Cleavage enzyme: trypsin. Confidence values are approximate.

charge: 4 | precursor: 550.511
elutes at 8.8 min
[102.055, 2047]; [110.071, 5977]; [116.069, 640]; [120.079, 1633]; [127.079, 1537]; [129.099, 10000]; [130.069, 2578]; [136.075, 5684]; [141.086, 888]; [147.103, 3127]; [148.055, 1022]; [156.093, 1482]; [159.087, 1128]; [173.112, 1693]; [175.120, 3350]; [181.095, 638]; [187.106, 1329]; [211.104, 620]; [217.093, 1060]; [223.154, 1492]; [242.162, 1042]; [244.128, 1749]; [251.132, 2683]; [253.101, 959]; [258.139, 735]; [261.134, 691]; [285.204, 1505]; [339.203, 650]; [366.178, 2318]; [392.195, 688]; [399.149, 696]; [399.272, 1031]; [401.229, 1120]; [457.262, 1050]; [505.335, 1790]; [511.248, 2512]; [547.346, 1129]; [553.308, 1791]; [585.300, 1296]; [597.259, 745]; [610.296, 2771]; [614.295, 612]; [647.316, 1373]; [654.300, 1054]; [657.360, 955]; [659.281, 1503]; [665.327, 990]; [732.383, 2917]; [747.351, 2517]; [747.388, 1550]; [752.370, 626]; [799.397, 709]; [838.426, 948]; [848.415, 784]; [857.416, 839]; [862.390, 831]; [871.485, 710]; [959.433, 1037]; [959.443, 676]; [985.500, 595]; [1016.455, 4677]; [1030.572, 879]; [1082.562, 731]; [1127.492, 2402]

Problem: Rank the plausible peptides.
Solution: IHDPTTLNYQGPDHGSQYR
Certainty: 0.99

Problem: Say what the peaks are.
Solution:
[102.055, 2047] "?"; [110.071, 5977] "immonium H"; [116.069, 640] "?"; [120.079, 1633] "?"; [127.079, 1537] "?"; [129.099, 10000] "?"; [130.069, 2578] "?"; [136.075, 5684] "immonium Y"; [141.086, 888] "?"; [147.103, 3127] "?"; [148.055, 1022] "?"; [156.093, 1482] "?"; [159.087, 1128] "?"; [173.112, 1693] "?"; [175.120, 3350] "y1"; [181.095, 638] "?"; [187.106, 1329] "?"; [211.104, 620] "?"; [217.093, 1060] "?"; [223.154, 1492] "a2"; [242.162, 1042] "?"; [244.128, 1749] "?"; [251.132, 2683] "?"; [253.101, 959] "?"; [258.139, 735] "?"; [261.134, 691] "?"; [285.204, 1505] "?"; [339.203, 650] "?"; [366.178, 2318] "b3"; [392.195, 688] "?"; [399.149, 696] "?"; [399.272, 1031] "?"; [401.229, 1120] "?"; [457.262, 1050] "?"; [505.335, 1790] "?"; [511.248, 2512] "?"; [547.346, 1129] "?"; [553.308, 1791] "?"; [585.300, 1296] "?"; [597.259, 745] "?"; [610.296, 2771] "y5"; [614.295, 612] "?"; [647.316, 1373] "b6-H2O"; [654.300, 1054] "y11++"; [657.360, 955] "?"; [659.281, 1503] "?"; [665.327, 990] "b6"; [732.383, 2917] "?"; [747.351, 2517] "y6"; [747.388, 1550] "?"; [752.370, 626] "?"; [799.397, 709] "?"; [838.426, 948] "?"; [848.415, 784] "?"; [857.416, 839] "?"; [862.390, 831] "y7"; [871.485, 710] "?"; [959.433, 1037] "y8"; [959.443, 676] "?"; [985.500, 595] "?"; [1016.455, 4677] "y9"; [1030.572, 879] "?"; [1082.562, 731] "?"; [1127.492, 2402] "y10-NH3"

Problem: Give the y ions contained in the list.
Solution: y1, y5, y6, y7, y8, y9 and y11.

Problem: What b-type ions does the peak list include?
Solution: b3 and b6.

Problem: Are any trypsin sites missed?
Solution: Zero missed sites.